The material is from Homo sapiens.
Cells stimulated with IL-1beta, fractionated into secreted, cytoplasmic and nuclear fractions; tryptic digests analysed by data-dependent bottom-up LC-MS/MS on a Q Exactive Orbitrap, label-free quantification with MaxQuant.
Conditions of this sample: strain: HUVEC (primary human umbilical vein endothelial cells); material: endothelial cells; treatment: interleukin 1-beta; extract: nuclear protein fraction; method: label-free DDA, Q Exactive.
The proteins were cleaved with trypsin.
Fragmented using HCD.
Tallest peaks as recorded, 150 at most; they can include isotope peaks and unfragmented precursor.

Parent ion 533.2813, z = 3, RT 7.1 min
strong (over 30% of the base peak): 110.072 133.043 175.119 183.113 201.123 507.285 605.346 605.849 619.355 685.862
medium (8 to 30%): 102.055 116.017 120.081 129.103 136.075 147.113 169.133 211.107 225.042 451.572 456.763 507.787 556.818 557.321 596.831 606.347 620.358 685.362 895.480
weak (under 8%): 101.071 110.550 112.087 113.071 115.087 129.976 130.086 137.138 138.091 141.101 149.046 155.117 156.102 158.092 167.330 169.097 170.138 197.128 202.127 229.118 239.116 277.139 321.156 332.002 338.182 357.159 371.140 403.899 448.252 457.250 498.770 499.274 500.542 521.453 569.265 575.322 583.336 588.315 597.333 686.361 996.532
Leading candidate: EVC[+57.0215]PVTHRPALYR
Estimated confidence: 0.99
Next best: n/a
Modifications: carbamidomethylation on C3
Elemental formula: C70H112N22O19S
Calculated monoisotopic mass: 1596.8195 Da
Precursor mass error: +1.6 ppm
Backbone bonds with an ion: 8 of 12
Source protein: Vacuolar protein sorting-associated protein 72 homolog (VPS72, Q15906)
Protein positions: 290-302
Protein's organism: Homo sapiens
Precursor neutral mass: 1596.822 Da
Explained peaks: 102.055 a1; 110.072 H immonium; 112.087 R-NH3 immonium; 133.043 C(cam) immonium; 136.075 Y immonium; 141.101 internal PA-CO; 158.092 y1-NH3; 169.097 internal PA; 169.133 internal PV-CO; 170.138 internal PV-CO iso1; 175.119 y1; 197.128 internal PV; 201.123 a2; 202.127 a2 iso1; 211.107 b2-H2O; 229.118 b2; 239.116 internal TH; 321.156 y2-NH3; 338.182 y2; 357.159 internal VC[+57.0215]P; 371.140 b3-H2O; 403.899 y10 3+; 448.252 y7-NH3 2+; 456.763 y7 2+; 498.770 y8-NH3 2+; 499.274 y8-NH3 2+ iso1; 507.285 y8 2+; 507.787 y8 2+ iso1; 556.818 y9 2+; 557.321 y9 2+ iso1; 596.831 y10-NH3 2+; 597.333 y10-NH3 2+ iso1; 605.346 y10 2+; 605.849 y10 2+ iso1; 606.347 y10 2+ iso2; 619.355 y5; 620.358 y5 iso1; 685.362 y11 2+; 685.862 y11 2+ iso1; 686.361 y11 2+ iso2; 996.532 y8-NH3